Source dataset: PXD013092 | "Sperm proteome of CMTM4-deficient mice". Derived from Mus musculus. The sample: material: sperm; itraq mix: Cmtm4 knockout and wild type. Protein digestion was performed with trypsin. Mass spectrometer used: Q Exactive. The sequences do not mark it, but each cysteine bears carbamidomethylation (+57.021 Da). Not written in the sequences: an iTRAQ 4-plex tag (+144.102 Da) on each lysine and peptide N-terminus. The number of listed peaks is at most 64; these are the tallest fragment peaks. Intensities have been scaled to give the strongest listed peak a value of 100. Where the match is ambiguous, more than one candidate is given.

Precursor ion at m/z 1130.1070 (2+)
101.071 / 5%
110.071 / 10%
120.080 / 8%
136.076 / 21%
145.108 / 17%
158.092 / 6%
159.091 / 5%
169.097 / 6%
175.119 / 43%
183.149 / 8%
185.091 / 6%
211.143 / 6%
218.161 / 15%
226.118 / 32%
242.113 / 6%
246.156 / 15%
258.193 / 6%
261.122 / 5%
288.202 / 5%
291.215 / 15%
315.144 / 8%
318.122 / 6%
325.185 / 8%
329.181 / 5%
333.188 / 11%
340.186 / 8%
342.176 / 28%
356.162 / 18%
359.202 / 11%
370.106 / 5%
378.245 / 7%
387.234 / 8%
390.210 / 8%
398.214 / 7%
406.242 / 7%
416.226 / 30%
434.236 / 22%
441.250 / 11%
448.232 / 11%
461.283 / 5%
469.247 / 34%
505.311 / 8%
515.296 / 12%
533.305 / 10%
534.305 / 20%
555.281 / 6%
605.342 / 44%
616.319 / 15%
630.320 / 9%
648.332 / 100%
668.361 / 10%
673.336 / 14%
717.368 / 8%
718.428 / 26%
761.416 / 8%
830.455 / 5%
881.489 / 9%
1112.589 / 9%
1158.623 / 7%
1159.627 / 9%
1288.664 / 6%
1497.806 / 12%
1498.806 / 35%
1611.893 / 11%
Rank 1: TSTVDLPIESQLLWQLDR isolated at M+1, 75%; TSTVDLPIESQ(+0.98)LLWQLDR, 10%
Peak assignments, taking the likeliest candidate: b5 = 648.332 | y1 = 175.119 | y12+i = 1498.806 | b3-18 = 416.226 | b3 = 434.236 | b4+i = 534.305 | cleaved tag = 145.108 | b1 = 246.156 | a1 = 218.161 | b4-18 = 515.296 | y12 = 1497.806 | b2 = 333.188 | b4 = 533.305 | int PIESQL = 668.361 | y9+i = 1159.627 | b5-18 = 630.320 | y5 = 717.368 | b6 = 761.416 | int PIE = 340.186 | a4 = 505.311 | a3 = 406.242 | y9 = 1158.623 | int PIESQ = 555.281 | y1-17 = 158.092 | W immonium = 159.091 | y6 = 830.455 | int SQL = 329.181 | Q immonium = 101.071